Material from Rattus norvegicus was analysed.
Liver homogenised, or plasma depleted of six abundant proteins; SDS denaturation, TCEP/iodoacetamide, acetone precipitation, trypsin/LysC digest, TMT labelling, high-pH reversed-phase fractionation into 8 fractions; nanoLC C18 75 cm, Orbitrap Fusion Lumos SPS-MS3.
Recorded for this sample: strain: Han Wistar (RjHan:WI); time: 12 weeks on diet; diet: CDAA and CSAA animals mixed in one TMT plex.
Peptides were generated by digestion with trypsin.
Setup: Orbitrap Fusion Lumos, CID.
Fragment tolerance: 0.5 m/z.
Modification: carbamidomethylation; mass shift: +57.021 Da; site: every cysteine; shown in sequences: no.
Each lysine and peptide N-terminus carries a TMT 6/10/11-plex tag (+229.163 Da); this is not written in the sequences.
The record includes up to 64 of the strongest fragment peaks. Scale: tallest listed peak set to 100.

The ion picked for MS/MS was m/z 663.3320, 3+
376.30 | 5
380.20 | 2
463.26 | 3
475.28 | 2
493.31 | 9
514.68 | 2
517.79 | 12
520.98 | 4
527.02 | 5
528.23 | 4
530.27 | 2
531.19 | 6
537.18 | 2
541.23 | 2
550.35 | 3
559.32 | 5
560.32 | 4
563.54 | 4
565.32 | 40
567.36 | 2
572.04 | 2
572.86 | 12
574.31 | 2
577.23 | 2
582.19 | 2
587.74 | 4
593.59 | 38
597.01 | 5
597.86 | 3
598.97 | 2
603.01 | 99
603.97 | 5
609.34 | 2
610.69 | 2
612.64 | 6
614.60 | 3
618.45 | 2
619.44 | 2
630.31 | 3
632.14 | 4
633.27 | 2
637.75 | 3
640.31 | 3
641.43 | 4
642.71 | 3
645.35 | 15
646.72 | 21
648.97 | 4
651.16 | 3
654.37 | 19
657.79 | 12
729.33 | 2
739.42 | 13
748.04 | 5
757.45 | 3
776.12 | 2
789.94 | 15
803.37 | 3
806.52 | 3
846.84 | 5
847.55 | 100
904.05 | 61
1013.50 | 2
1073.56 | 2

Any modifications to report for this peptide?
Modifications to report: none.

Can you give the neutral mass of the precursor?
(m/z − 1.00728) × 3 = 1986.974 Da.

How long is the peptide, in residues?
Residues: 13.

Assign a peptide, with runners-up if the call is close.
{"DGEEPAKEYTDIY": "99%"}

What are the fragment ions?
847.55: b11 2+, 904.05: b12 2+, 593.59: b7 2+, 789.94: b10 2+, 739.42: b9 2+ or b5-H2O, 493.31: y4-H2O, 531.19: b3, 803.37: y6, 757.45: b5

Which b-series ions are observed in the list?
b3, b5, b7, b10, b11 and b12.

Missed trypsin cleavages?
1 altogether: after K7.